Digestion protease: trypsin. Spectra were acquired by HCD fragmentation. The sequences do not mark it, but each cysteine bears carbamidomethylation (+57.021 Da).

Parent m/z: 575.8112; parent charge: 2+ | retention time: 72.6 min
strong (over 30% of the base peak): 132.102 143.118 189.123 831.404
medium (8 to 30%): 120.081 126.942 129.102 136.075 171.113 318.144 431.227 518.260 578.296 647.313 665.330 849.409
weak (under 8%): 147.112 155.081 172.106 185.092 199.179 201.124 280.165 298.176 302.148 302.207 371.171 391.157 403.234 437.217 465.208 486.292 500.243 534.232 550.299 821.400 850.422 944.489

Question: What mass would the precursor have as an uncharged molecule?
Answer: Using (m/z − 1.00728) × 2, the mass is 1149.608 Da.

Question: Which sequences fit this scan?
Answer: FPGYLSPSLGL
Confidence: 0.99
Close rivals: none

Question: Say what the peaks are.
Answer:
imm F: 120.081
y1: 132.102
imm Y: 136.075
PG internal: 155.081
y2-18: 171.113
SP internal: 185.092
y2: 189.123
LS internal: 201.124
LSP-18 internal: 280.165
LSP internal: 298.176
b3: 302.148
y3: 302.207
PGY internal: 318.144
PGYL internal: 431.227
a4: 437.217
b4: 465.208
y5: 486.292
PGYLS internal: 518.260
a5: 550.299
b5: 578.296
b6-18: 647.313
b6: 665.330
b8-18: 831.404
b8: 849.409
b9-18: 944.489

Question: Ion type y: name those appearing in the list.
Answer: y1, y2, y3 and y5.

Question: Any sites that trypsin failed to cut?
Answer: Zero missed sites.

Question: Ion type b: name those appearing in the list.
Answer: b3, b4, b5, b6 and b8.